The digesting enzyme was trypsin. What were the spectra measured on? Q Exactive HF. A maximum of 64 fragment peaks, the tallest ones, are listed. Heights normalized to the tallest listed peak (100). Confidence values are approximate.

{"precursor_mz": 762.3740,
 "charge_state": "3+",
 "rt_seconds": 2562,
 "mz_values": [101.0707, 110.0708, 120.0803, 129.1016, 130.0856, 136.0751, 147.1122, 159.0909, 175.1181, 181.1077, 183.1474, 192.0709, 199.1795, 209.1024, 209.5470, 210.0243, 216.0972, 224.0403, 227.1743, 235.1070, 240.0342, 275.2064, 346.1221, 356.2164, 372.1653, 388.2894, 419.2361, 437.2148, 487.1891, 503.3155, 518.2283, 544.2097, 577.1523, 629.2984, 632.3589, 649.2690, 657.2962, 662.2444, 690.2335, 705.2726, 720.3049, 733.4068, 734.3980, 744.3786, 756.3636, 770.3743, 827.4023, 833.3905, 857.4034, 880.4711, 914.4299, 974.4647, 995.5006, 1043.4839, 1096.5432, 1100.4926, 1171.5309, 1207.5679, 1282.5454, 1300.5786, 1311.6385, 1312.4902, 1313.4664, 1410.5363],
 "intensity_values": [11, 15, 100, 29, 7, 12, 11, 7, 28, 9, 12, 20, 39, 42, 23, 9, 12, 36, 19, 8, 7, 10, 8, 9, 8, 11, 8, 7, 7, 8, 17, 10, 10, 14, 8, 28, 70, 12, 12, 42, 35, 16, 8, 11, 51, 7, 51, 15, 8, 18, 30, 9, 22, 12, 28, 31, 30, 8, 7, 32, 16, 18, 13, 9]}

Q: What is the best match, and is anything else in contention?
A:
- AHYDGIVAFSQTDFTEDLKK - secure, 99%

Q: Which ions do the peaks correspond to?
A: immonium F = 120.08, b6 = 657.30, b7 = 756.36, b8 = 827.40, b2 = 209.10, y1-H2O = 129.10, y9 = 1096.54, y8 = 995.50, y7 = 880.47, y6 = 733.41, y11 = 1311.64, immonium H = 110.07, a6 = 629.30, immonium Y = 136.08, b10-H2O = 1043.48, int. SQ = 216.10, immonium Q = 101.07, y1 = 147.11, y3 = 388.29, b5 = 544.21, y2 = 275.21, b9 = 974.46, a2 = 181.11, y4 = 503.32, int. TED = 346.12, int. FS = 235.11, y10-NH3 = 1207.57, y5 = 632.36, b3 = 372.17, y1-NH3 = 130.09, b4 = 487.19